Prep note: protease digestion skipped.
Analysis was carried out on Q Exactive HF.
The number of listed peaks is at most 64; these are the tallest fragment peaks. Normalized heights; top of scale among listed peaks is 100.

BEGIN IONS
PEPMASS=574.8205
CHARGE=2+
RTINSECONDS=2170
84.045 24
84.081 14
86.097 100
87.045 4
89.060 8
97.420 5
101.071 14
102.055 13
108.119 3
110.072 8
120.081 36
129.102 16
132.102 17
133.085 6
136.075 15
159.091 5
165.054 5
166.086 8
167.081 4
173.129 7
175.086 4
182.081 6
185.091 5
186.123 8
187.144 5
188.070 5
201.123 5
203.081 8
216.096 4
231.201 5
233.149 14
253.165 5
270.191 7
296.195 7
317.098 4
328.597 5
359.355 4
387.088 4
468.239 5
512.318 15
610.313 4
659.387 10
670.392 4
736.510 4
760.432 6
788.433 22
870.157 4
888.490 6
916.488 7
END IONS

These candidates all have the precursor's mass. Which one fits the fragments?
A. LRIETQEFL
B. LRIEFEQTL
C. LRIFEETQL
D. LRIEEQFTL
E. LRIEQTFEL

Selected: B, LRIEFEQTL.

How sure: 0.99
Fragment matches: 86.097 is immonium L/I; 120.081 is immonium F; 84.045 is immonium E-H2O; 788.433 is b6; 132.102 is y1; 512.318 is b4; 101.071 is immonium Q; 233.149 is y2; 102.055 is immonium E; 659.387 is b5; 916.488 is b7; 270.191 is b2; 888.490 is a7; 760.432 is a6; 253.165 is b2-NH3